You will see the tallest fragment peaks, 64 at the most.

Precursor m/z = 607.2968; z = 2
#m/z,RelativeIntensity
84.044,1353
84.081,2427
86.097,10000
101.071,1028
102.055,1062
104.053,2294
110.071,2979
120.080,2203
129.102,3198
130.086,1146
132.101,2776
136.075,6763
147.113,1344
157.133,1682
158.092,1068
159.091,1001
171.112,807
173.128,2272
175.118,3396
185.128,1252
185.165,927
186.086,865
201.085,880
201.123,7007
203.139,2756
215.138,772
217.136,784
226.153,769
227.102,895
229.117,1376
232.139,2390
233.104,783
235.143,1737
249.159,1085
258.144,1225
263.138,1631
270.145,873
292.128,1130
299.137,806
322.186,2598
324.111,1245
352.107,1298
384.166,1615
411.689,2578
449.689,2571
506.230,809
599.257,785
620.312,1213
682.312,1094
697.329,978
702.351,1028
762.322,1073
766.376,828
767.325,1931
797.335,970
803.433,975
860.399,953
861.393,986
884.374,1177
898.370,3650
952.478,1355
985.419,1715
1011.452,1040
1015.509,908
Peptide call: KNHEEEMLAL
ID confidence: 55%
Ions assigned:
y1: 132.101
y2: 203.139
b6: 767.325
b6++: 384.166
b7: 898.370
b7++: 449.689
b8: 1011.452
b8++: 506.230
y2-H2O: 185.128
immonium E-H2O: 84.044
immonium K-NH3: 84.081
immonium L/I: 86.097
immonium E: 102.055
immonium M: 104.053
immonium H: 110.071

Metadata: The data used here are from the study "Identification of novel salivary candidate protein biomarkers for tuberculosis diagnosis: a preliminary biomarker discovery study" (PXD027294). Organism(s): Homo sapiens. Protein digestion was performed with trypsin. The instrument was Q Exactive, and the fragmentation method was HCD.